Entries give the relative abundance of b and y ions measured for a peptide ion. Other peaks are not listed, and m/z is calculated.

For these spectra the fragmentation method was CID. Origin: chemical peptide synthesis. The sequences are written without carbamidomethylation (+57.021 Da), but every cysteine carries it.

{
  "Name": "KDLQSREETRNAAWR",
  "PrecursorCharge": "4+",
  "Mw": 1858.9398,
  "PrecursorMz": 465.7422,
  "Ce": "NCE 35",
  "peak_list": [[539.613, 1.00, "y_13+++"], [437.736, 0.72, "y_7++"], [502.257, 0.15, "y_8++"], [493.749, 0.12, "b_8++"], [485.272, 0.11, "b_4"], [572.304, 0.06, "b_5"], [566.778, 0.05, "y_9++"], [459.232, 0.04, "y_11+++"], [453.232, 0.04, "b_11+++"], [503.272, 0.03, "y_4"], [432.235, 0.02, "y_3"], [617.315, 0.02, "y_5"], [361.198, 0.02, "y_2"], [429.227, 0.02, "b_7++"], [175.119, 0.01, "y_1"], [500.590, 0.01, "b_13+++"], [430.222, 0.01, "y_10+++"], [357.213, 0.01, "b_3"], [476.911, 0.01, "b_12+++"], [544.273, 0.01, "b_9++"], [750.382, 0.01, "b_13++"], [364.706, 0.01, "b_6++"], [244.129, 0.01, "b_2"], [181.103, 0.01, "y_2++"], [387.212, 0.01, "y_6++"], [562.617, 0.01, "b_14+++"], [363.184, 0.01, "b_9+++"], [501.919, 0.01, "y_12+++"], [292.160, 0.01, "y_7+++"], [622.323, 0.01, "b_10++"], [252.140, 0.01, "y_4++"], [243.140, 0.01, "b_4++"], [728.405, 0.01, "b_6"], [335.174, 0.01, "y_8+++"], [329.502, 0.01, "b_8+++"], [857.448, 0.01, "b_7"], [286.656, 0.01, "b_5++"], [688.345, 0.01, "y_11++"], [309.161, 0.01, "y_5++"], [752.374, 0.01, "y_12++"], [378.188, 0.01, "y_9+++"], [216.621, 0.01, "y_3++"], [714.863, 0.01, "b_12++"], [773.417, 0.01, "y_6"], [866.430, 0.01, "y_14++"], [986.490, 0.01, "b_8"], [1087.538, 0.01, "b_9"], [179.110, 0.01, "b_3++"]]
}

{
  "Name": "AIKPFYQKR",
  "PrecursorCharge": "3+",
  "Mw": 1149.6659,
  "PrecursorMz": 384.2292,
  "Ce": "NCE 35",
  "peak_list": [[483.780, 1.00, "y_7++"], [419.732, 0.67, "y_6++"], [157.115, 0.23, "b_3++"], [360.708, 0.13, "b_6++"], [431.272, 0.09, "y_3"], [540.322, 0.08, "y_8++"], [303.214, 0.07, "y_2"], [175.119, 0.07, "y_1"], [185.128, 0.06, "b_2"], [838.457, 0.06, "y_6"], [594.336, 0.05, "y_4"], [371.206, 0.04, "y_5++"], [297.672, 0.03, "y_4++"], [557.345, 0.03, "b_5"], [741.404, 0.02, "y_5"], [424.737, 0.01, "b_7++"], [313.223, 0.01, "b_3"], [720.408, 0.01, "b_6"], [410.276, 0.01, "b_4"], [279.176, 0.01, "b_5++"], [848.466, 0.01, "b_7"], [216.140, 0.01, "y_3++"]]
}

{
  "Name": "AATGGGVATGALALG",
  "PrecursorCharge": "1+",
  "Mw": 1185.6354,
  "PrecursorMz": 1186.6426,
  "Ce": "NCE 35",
  "peak_list": [[1111.611, 1.00, "b_14"], [998.527, 0.50, "b_13"], [927.489, 0.27, "b_12"], [814.405, 0.09, "b_11"], [673.388, 0.04, "y_8"], [1044.568, 0.03, "y_13"], [602.351, 0.03, "y_7"], [686.347, 0.03, "b_9"], [943.521, 0.02, "y_12"], [743.368, 0.02, "b_10"], [585.299, 0.02, "b_8"], [514.262, 0.01, "b_7"], [886.499, 0.01, "y_11"], [829.478, 0.01, "y_10"], [772.456, 0.01, "y_9"], [1115.605, 0.01, "y_14"], [415.194, 0.01, "b_6"], [501.303, 0.01, "y_6"], [358.172, 0.01, "b_5"], [373.245, 0.01, "y_4"]]
}

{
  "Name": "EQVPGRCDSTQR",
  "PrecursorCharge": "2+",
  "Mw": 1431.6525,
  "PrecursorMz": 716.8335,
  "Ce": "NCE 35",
  "peak_list": [[491.257, 1.00, "y_4"], [942.410, 0.96, "b_8"], [652.312, 0.80, "y_11++"], [588.283, 0.22, "y_10++"], [538.749, 0.21, "y_9++"], [667.352, 0.16, "b_6"], [1258.548, 0.13, "b_11"], [766.315, 0.09, "y_6"], [606.284, 0.08, "y_5"], [461.712, 0.06, "y_7++"], [404.225, 0.05, "y_3"], [258.108, 0.05, "b_2"], [827.383, 0.04, "b_7"], [1130.490, 0.04, "b_10"], [1076.490, 0.03, "y_9"], [565.748, 0.03, "b_10++"], [1029.442, 0.03, "b_9"], [357.177, 0.02, "b_3"], [490.222, 0.02, "y_8++"], [303.178, 0.01, "y_2"], [414.195, 0.01, "b_7++"], [454.230, 0.01, "b_4"], [979.437, 0.01, "y_8"]]
}

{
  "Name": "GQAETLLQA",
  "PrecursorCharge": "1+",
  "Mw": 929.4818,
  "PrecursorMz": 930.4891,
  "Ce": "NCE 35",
  "peak_list": [[841.441, 1.00, "b_8"], [713.383, 0.52, "b_7"], [600.299, 0.26, "b_6"], [745.409, 0.05, "y_7"], [545.329, 0.04, "y_5"], [386.167, 0.03, "b_4"], [444.282, 0.02, "y_4"], [674.372, 0.02, "y_6"], [331.198, 0.01, "y_3"], [873.468, 0.01, "y_8"], [487.215, 0.01, "b_5"]]
}

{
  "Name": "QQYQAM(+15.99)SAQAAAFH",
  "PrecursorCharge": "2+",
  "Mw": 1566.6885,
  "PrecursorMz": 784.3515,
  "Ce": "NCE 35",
  "peak_list": [[766.319, 1.00, "b_6"], [1020.457, 0.82, "y_10"], [802.384, 0.73, "y_8"], [949.420, 0.68, "y_9"], [374.182, 0.60, "y_3"], [656.293, 0.55, "y_12++"], [516.257, 0.50, "y_5"], [644.315, 0.38, "y_6"], [1311.579, 0.35, "y_12"], [445.219, 0.34, "y_4"], [715.352, 0.31, "y_7"], [1148.515, 0.24, "y_11"], [303.145, 0.21, "y_2"], [574.761, 0.17, "y_11++"], [720.322, 0.17, "y_13++"], [1194.521, 0.15, "b_11"], [1052.447, 0.11, "b_9"], [1412.626, 0.11, "b_13"], [619.283, 0.09, "b_5"], [1123.484, 0.08, "b_10"], [420.188, 0.07, "b_3"], [1265.558, 0.07, "b_12"], [924.388, 0.06, "b_8"], [257.124, 0.05, "b_2"], [548.246, 0.03, "b_4"], [853.351, 0.03, "b_7"], [475.213, 0.02, "y_9++"], [358.180, 0.01, "y_7++"]]
}

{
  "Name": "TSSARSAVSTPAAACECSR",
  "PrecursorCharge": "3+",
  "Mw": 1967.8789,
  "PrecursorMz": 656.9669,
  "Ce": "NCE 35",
  "peak_list": [[511.213, 1.00, "y_9++"], [948.474, 0.41, "b_10"], [711.255, 0.29, "y_5"], [1021.419, 0.29, "y_9"], [782.292, 0.27, "y_6"], [594.304, 0.24, "b_13++"], [551.224, 0.15, "y_4"], [853.329, 0.14, "y_7"], [854.375, 0.13, "b_17++"], [629.823, 0.12, "b_14++"], [760.395, 0.12, "b_8"], [774.360, 0.09, "b_16++"], [558.786, 0.09, "b_12++"], [422.182, 0.09, "y_3"], [709.838, 0.07, "b_15++"], [605.253, 0.07, "y_11++"], [897.891, 0.06, "b_18++"], [847.391, 0.06, "y_16++"], [847.427, 0.06, "b_9"], [561.737, 0.06, "y_10++"], [356.131, 0.05, "y_5++"], [427.168, 0.05, "y_7++"], [474.741, 0.04, "b_10++"], [924.366, 0.04, "y_8"], [391.650, 0.03, "y_6++"], [262.151, 0.03, "y_2"], [380.701, 0.02, "b_8++"], [890.907, 0.02, "y_17++"], [1116.564, 0.02, "b_12"], [1258.639, 0.02, "b_14"], [523.267, 0.02, "b_11++"], [590.289, 0.01, "b_6"], [1187.601, 0.01, "b_13"], [1045.527, 0.01, "b_11"], [424.217, 0.01, "b_9++"], [503.257, 0.01, "b_5"], [934.423, 0.01, "y_18++"], [1209.499, 0.01, "y_11"], [661.326, 0.01, "b_7"], [811.872, 0.01, "y_15++"], [733.822, 0.01, "y_14++"], [276.116, 0.01, "y_4++"], [276.119, 0.01, "b_3"], [1122.467, 0.01, "y_10"], [347.156, 0.01, "b_4"], [331.167, 0.01, "b_7++"], [462.687, 0.01, "y_8++"], [690.306, 0.01, "y_13++"], [189.087, 0.01, "b_2"], [252.132, 0.01, "b_5++"]]
}

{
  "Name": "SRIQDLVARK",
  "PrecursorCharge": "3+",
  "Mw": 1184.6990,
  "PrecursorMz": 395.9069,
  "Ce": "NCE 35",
  "peak_list": [[374.251, 1.00, "y_3"], [473.319, 0.89, "y_4"], [600.310, 0.87, "b_5"], [293.705, 0.71, "y_5++"], [357.201, 0.27, "b_6++"], [357.224, 0.27, "b_3"], [713.394, 0.27, "b_6"], [237.163, 0.16, "y_4++"], [520.304, 0.14, "b_9++"], [485.283, 0.12, "b_4"], [300.659, 0.09, "b_5++"], [244.140, 0.06, "b_2"], [586.404, 0.06, "y_5"], [351.219, 0.05, "y_6++"], [701.430, 0.04, "y_6"], [406.735, 0.04, "b_7++"], [303.214, 0.04, "y_2"], [471.790, 0.04, "y_8++"], [187.629, 0.03, "y_3++"], [147.113, 0.03, "y_1"], [243.145, 0.02, "b_4++"], [415.248, 0.01, "y_7++"], [812.462, 0.01, "b_7"], [442.253, 0.01, "b_8++"], [549.841, 0.01, "y_9++"], [179.116, 0.01, "b_3++"], [152.111, 0.01, "y_2++"], [883.500, 0.01, "b_8"], [829.489, 0.01, "y_7"]]
}

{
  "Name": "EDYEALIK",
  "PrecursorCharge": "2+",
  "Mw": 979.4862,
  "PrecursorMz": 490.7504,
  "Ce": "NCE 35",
  "peak_list": [[444.318, 1.00, "y_4"], [373.281, 0.91, "y_3"], [260.197, 0.65, "y_2"], [573.361, 0.34, "y_5"], [147.113, 0.23, "y_1"], [736.424, 0.23, "y_6"], [368.716, 0.19, "y_6++"], [245.077, 0.10, "b_2"], [426.229, 0.09, "y_7++"], [851.451, 0.07, "y_7"], [834.388, 0.07, "b_7"], [721.304, 0.03, "b_6"], [408.140, 0.03, "b_3"], [537.183, 0.02, "b_4"], [608.220, 0.02, "b_5"], [287.184, 0.01, "y_5++"]]
}

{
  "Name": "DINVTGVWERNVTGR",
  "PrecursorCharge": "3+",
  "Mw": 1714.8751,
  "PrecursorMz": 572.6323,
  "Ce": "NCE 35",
  "peak_list": [[744.389, 1.00, "y_13++"], [637.834, 0.61, "y_11++"], [587.310, 0.17, "y_10++"], [687.368, 0.15, "y_12++"], [442.230, 0.12, "b_4"], [343.161, 0.08, "b_3"], [229.118, 0.07, "b_2"], [543.277, 0.06, "b_5"], [692.354, 0.03, "b_12++"], [509.265, 0.03, "y_8++"], [333.188, 0.02, "y_3"], [558.799, 0.02, "y_9++"], [546.299, 0.01, "y_5"], [416.225, 0.01, "y_7++"], [699.367, 0.01, "b_7"], [351.704, 0.01, "y_6++"], [585.799, 0.01, "b_10++"], [642.820, 0.01, "b_11++"], [432.257, 0.01, "y_4"], [600.299, 0.01, "b_6"], [800.931, 0.01, "y_14++"], [885.446, 0.01, "b_8"], [771.389, 0.01, "b_14++"], [831.443, 0.01, "y_7"], [175.119, 0.01, "y_1"], [702.401, 0.01, "y_6"], [1014.489, 0.01, "b_9"], [232.140, 0.01, "y_2"], [1017.522, 0.01, "y_8"], [1170.590, 0.01, "b_10"], [273.653, 0.01, "y_5++"]]
}

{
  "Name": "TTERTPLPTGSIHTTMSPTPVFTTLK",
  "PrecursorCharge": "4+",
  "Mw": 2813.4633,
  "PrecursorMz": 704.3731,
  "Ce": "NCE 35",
  "peak_list": [[906.451, 1.00, "b_17++"], [906.529, 1.00, "y_8"], [1005.502, 0.76, "b_19++"], [805.482, 0.71, "y_7"], [403.245, 0.58, "y_7++"], [670.670, 0.51, "b_19+++"], [672.687, 0.50, "y_19+++"], [799.431, 0.43, "b_7"], [862.935, 0.29, "b_16++"], [1008.527, 0.28, "y_19++"], [502.295, 0.25, "y_9++"], [696.367, 0.19, "b_13++"], [686.347, 0.19, "b_6"], [400.219, 0.17, "b_7++"], [609.361, 0.16, "y_5"], [1003.582, 0.14, "y_9"], [871.463, 0.13, "y_24+++"], [909.477, 0.11, "y_17++"], [604.637, 0.10, "b_17+++"], [545.811, 0.07, "y_10++"], [636.988, 0.07, "b_18+++"], [661.855, 0.07, "y_12++"], [797.415, 0.07, "b_15++"], [708.429, 0.06, "y_6"], [611.331, 0.06, "y_11++"], [589.294, 0.06, "b_5"], [627.838, 0.05, "b_12++"], [606.654, 0.04, "y_17+++"], [640.336, 0.04, "y_18+++"], [462.292, 0.04, "y_4"], [499.269, 0.04, "b_9++"], [742.733, 0.04, "y_21+++"], [960.001, 0.04, "y_18++"], [587.647, 0.03, "y_16+++"], [1090.614, 0.03, "y_10"], [575.626, 0.03, "b_16+++"], [746.891, 0.03, "b_14++"], [785.067, 0.03, "b_22+++"], [780.908, 0.03, "y_14++"], [498.263, 0.03, "b_14+++"], [997.531, 0.02, "b_9"], [852.432, 0.02, "b_24+++"], [828.449, 0.02, "y_23+++"], [710.382, 0.02, "y_20+++"], [818.749, 0.02, "b_23+++"], [571.296, 0.02, "b_11++"], [558.636, 0.02, "y_15+++"], [880.966, 0.02, "y_16++"], [361.245, 0.02, "y_3"], [1254.669, 0.01, "b_12"], [776.415, 0.01, "y_22+++"], [712.379, 0.01, "y_13++"], [453.768, 0.01, "y_8++"], [837.450, 0.01, "y_15++"], [1054.553, 0.01, "b_10"], [531.946, 0.01, "b_15+++"], [260.197, 0.01, "y_2"], [1221.655, 0.01, "y_11"], [488.246, 0.01, "b_4"], [305.184, 0.01, "y_5++"], [343.677, 0.01, "b_6++"], [332.145, 0.01, "b_3"], [1054.028, 0.01, "b_20++"], [527.780, 0.01, "b_10++"], [464.581, 0.01, "b_13+++"], [448.745, 0.01, "b_8++"], [1141.585, 0.01, "b_11"], [203.103, 0.01, "b_2"], [1113.596, 0.01, "y_21++"]]
}

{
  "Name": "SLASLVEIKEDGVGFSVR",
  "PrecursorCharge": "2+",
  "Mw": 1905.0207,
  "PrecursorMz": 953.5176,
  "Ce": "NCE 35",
  "peak_list": [[721.399, 1.00, "y_7"], [1093.564, 0.72, "y_10"], [836.426, 0.58, "y_8"], [965.469, 0.57, "y_9"], [1335.690, 0.54, "y_12"], [1185.636, 0.53, "b_11"], [1206.648, 0.47, "y_11"], [853.460, 0.45, "y_16++"], [817.941, 0.33, "y_15++"], [565.309, 0.30, "y_5"], [1434.759, 0.21, "y_13"], [1070.609, 0.20, "b_10"], [813.472, 0.18, "b_8"], [866.462, 0.17, "b_17++"], [700.388, 0.14, "b_7"], [717.883, 0.14, "y_13++"], [774.425, 0.13, "y_14++"], [664.378, 0.12, "y_6"], [941.567, 0.12, "b_9"], [571.345, 0.10, "b_6"], [1341.726, 0.10, "b_13"], [361.219, 0.09, "y_3"], [547.285, 0.09, "y_10++"], [773.412, 0.09, "b_15++"], [593.322, 0.07, "b_11++"], [1547.843, 0.07, "y_14"], [472.277, 0.07, "b_5"], [1242.658, 0.07, "b_12"], [508.288, 0.07, "y_4"], [1398.747, 0.06, "b_14"], [1634.875, 0.06, "y_15"], [1731.916, 0.04, "b_17"], [471.287, 0.04, "b_9++"], [359.193, 0.04, "b_4"], [668.349, 0.04, "y_12++"], [1545.816, 0.04, "b_15"], [603.828, 0.03, "y_11++"], [671.367, 0.03, "b_13++"], [1705.912, 0.02, "y_16"], [1632.848, 0.01, "b_16"], [272.160, 0.01, "b_3"]]
}

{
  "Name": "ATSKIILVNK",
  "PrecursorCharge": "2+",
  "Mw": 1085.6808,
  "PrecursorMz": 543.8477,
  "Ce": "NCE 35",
  "peak_list": [[699.476, 1.00, "y_6"], [586.392, 0.78, "y_5"], [457.805, 0.62, "y_8++"], [826.540, 0.48, "b_8"], [473.308, 0.45, "y_4"], [261.156, 0.43, "y_2"], [827.571, 0.36, "y_7"], [501.303, 0.33, "b_5"], [508.329, 0.32, "y_9++"], [727.471, 0.30, "b_7"], [614.387, 0.30, "b_6"], [360.224, 0.27, "y_3"], [914.603, 0.25, "y_8"], [940.583, 0.16, "b_9"], [414.289, 0.16, "y_7++"], [388.219, 0.10, "b_4"], [173.092, 0.04, "b_2"], [470.795, 0.03, "b_9++"], [260.124, 0.01, "b_3"], [1015.651, 0.01, "y_9"], [350.242, 0.01, "y_6++"], [364.239, 0.01, "b_7++"], [251.155, 0.01, "b_5++"]]
}